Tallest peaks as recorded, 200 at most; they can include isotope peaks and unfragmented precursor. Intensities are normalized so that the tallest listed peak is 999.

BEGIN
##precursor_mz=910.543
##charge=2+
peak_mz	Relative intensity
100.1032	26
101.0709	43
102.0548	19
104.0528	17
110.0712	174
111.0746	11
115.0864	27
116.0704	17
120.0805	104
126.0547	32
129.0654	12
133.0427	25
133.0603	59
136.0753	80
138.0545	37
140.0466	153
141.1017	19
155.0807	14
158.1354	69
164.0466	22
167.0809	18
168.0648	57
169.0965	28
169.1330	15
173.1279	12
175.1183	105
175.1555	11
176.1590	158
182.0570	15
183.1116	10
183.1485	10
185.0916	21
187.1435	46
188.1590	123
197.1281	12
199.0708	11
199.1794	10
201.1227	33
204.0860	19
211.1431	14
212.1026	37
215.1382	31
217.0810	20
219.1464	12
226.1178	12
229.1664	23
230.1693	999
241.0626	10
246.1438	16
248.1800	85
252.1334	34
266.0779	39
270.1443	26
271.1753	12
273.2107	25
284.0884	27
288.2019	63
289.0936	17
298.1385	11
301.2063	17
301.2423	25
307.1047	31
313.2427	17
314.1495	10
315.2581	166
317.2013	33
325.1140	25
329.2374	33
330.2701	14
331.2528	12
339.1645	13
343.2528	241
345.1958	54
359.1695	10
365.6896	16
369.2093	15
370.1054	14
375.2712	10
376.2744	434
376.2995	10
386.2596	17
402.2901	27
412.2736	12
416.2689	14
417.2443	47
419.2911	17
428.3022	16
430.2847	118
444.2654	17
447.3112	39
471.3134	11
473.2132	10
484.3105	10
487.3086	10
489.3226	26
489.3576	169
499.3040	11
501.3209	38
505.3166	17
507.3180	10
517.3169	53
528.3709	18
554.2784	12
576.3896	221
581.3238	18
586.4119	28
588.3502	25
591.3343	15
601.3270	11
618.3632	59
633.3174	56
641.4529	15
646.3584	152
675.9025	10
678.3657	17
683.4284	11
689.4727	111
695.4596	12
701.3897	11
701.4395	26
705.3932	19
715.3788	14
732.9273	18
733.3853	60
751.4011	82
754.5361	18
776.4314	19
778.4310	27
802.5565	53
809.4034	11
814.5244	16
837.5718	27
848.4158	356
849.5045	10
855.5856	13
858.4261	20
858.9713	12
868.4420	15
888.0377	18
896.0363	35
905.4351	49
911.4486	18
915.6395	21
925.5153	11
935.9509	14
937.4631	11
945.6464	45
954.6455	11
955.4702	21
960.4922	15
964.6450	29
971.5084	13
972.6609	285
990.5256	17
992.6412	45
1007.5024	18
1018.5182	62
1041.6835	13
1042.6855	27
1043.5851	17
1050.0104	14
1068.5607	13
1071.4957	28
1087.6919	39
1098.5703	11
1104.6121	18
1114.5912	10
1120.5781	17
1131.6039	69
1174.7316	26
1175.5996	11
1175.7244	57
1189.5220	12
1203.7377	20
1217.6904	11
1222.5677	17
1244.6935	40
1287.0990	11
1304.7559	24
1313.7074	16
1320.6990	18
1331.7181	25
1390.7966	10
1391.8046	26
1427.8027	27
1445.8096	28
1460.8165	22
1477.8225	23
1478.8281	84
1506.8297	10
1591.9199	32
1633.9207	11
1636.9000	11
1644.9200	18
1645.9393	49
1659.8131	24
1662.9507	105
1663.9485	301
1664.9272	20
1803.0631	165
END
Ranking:
1) (tmt)-LSSESN(deam)GLLLSLK(tmt), confident, 99%
Formula: C75[13C]8H144N16[15N]2O26 | Cleavages seen: 12 of 12 | Measured neutral mass: 1819.071 Da | Order taken from the database: none
Annotated peaks: 230.17 -> cleaved tag, 376.27 -> y1, 848.42 -> b6, 972.66 -> y7, 343.25 -> b1, 576.39 -> y3, 489.36 -> y2, 315.26 -> a1, 646.36 -> b4, 430.28 -> b2, 689.47 -> y4, 1131.60 -> b9, 1018.52 -> b8, 733.39 -> b5, 618.36 -> a4, 517.32 -> b3, 802.56 -> y5, 905.44 -> b7, 1244.69 -> b10, 1087.69 -> y8, 402.29 -> a2, 489.32 -> a3, 1331.72 -> b11, 1477.82 -> y12, 915.64 -> y6, 102.05 -> immonium E, 705.39 -> a5, 990.53 -> a8, 1313.71 -> b11-H2O, 715.38 -> b5-H2O, 412.27 -> b2-H2O, 499.30 -> b3-H2O, 954.65 -> y7-H2O, 1390.80 -> y11

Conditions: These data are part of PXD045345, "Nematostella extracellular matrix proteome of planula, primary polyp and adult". The biological material was derived from Nematostella vectensis. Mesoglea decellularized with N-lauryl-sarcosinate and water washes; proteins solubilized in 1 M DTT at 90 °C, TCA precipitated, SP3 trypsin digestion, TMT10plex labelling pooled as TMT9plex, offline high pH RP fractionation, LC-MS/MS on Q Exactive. Experimental condition: material: decellularized mesoglea (extracellular matrix). Protein digestion was performed with trypsin. Which instrument? Q Exactive.